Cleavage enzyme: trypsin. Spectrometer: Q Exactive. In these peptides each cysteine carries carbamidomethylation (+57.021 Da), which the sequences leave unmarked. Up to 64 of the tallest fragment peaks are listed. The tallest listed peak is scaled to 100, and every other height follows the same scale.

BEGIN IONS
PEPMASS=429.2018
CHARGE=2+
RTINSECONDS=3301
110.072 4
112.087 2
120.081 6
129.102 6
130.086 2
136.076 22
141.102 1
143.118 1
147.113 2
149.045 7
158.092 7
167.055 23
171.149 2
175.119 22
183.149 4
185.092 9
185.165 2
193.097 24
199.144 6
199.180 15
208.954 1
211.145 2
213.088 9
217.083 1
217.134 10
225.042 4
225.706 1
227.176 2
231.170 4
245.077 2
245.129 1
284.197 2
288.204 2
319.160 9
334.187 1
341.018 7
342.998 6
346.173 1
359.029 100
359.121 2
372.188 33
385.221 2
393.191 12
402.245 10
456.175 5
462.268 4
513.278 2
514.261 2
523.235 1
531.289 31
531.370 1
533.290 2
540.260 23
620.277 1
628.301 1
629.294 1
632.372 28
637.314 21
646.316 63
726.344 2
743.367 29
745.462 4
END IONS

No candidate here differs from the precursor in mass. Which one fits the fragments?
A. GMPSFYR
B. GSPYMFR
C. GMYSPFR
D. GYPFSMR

Selected: D, GYPFSMR.

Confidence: 0.95
What each peak is:
175.119 y1
393.191 y3
540.260 y4
637.314 y5
319.160 y5^2
158.092 y1-17
523.235 y4-17
193.097 a2
112.087 imm. R-17
120.081 imm. F
136.076 imm. Y
Probably co-isolated: LIGLVTSR (2+, m/z 429.77): b2 227.176, b3 284.197, y4 462.268, y6 632.372, y7 745.462